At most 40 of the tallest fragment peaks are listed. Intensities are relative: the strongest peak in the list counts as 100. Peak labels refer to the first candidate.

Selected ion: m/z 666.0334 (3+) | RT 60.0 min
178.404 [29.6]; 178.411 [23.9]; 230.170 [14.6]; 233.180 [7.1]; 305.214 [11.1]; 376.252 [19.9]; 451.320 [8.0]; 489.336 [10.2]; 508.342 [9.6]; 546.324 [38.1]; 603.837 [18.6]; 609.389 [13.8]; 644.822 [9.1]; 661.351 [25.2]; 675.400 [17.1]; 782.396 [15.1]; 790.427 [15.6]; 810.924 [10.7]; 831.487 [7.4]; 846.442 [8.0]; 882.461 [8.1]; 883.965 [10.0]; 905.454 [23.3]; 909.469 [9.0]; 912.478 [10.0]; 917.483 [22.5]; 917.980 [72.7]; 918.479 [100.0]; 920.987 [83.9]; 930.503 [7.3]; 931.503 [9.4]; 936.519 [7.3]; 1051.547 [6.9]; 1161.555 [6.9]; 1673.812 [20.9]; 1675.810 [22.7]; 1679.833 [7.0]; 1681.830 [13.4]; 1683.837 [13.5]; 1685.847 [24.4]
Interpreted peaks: none made
Candidate: unknown

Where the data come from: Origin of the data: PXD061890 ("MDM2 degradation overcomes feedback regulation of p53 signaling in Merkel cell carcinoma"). Source species: Homo sapiens. Protein digestion was performed with trypsin. Tandem mass spectra were obtained on Orbitrap Fusion Lumos by means of HCD fragmentation.